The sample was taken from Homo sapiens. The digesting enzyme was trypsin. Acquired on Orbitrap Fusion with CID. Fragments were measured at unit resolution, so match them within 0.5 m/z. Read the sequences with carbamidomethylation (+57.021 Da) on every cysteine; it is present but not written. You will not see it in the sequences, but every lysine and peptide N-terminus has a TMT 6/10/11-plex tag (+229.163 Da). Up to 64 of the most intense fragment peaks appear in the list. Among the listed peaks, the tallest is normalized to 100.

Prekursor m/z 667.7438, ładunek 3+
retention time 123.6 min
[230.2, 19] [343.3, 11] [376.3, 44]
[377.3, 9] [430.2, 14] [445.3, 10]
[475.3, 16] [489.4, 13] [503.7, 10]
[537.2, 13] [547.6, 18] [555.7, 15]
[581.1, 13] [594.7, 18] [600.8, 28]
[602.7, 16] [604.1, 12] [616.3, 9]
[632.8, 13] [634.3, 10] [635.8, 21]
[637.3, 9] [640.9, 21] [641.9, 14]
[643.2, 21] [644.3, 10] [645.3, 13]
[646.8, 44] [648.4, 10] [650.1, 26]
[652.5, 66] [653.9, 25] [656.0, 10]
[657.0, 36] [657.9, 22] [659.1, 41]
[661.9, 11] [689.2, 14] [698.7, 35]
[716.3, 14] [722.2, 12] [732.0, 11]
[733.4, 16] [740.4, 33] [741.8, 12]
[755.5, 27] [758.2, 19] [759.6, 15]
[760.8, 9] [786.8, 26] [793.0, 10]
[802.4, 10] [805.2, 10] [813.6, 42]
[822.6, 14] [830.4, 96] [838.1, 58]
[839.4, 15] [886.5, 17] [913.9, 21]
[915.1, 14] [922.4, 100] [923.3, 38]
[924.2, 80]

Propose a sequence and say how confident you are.
ISGPNPLSCLKK, probability 0.99

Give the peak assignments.
- b1, 343.3
- y1, 376.3
- y1 isotope, 377.3
- b2, 430.2
- y6++, 604.1
- y7++, 652.5
- parent-H2O+++, 661.9
- y2, 733.4
- y9++, 758.2
- b11++, 813.6
- y11++, 830.4

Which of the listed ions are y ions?
y1, y2, y6, y7, y9 and y11.

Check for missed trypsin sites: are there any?
Number missed: 1, directly after K11.